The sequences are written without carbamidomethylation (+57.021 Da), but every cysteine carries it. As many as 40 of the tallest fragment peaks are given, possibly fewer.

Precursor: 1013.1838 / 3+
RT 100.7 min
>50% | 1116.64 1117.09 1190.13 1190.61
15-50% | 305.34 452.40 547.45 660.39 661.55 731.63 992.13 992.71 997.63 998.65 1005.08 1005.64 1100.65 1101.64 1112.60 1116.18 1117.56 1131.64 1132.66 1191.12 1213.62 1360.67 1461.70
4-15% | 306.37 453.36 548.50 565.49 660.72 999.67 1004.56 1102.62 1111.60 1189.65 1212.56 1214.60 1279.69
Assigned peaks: 1100.65 y10; 1213.62 y11; 1116.18 y21²⁺; 1189.65 y22²⁺; 305.34 b2; 547.45 b4; 660.39 b5; 1131.64 a10; 548.50 b4 iso1; 1101.64 y10 iso1; 1214.60 y11 iso1
ID: (+43.01)-NFQNIFPPSATLHLSNIPPSVSEEDLK - 35%

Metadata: Material from Homo sapiens was analysed. The digest was prepared with trypsin. Mass spectrometer: Orbitrap Fusion Lumos. Fragmentation method: HCD. Low-resolution MS/MS; allow 0.5 m/z on fragment masses.